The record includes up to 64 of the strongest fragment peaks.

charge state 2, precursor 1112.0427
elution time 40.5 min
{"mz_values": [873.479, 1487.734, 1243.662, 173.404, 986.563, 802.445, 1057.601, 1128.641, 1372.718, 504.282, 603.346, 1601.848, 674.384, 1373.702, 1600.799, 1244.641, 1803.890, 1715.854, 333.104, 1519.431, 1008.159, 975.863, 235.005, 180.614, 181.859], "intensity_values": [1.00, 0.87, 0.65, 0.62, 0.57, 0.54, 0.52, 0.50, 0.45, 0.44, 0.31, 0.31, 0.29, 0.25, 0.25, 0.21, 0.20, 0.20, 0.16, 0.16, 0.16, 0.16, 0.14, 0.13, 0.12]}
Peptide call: VGYTSDLDEDAALAQAVTEVR (0.99)
Modifications: none
Elemental formula: C94H151N25O37
Calculated monoisotopic mass: 2222.0703 Da
Bond coverage: 13 of 20
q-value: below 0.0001
From protein: Ribbon-helix-helix protein CopG domain-containing protein (FEAC_25430, A0A0D8FRE8)
Residues whose order the peaks leave open: V1-S5, T18-R21
Identified fragments: 504.282 -> y4, 603.346 -> y5, 674.384 -> y6, 802.445 -> y7, 873.479 -> y8, 986.563 -> y9, 1057.601 -> y10, 1128.641 -> y11, 1243.662 -> y12, 1372.718 -> y13, 1487.734 -> y14, 1600.799 -> y15, 1715.854 -> y16

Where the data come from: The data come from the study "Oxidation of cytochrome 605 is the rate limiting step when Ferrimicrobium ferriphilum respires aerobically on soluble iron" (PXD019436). Species sampled: Ferrimicrobium acidiphilum DSM 19497. The sample: strain: DSM 19497; material: cells. Enzyme used for proteolysis: trypsin. Instrument: Orbitrap Fusion, HCD.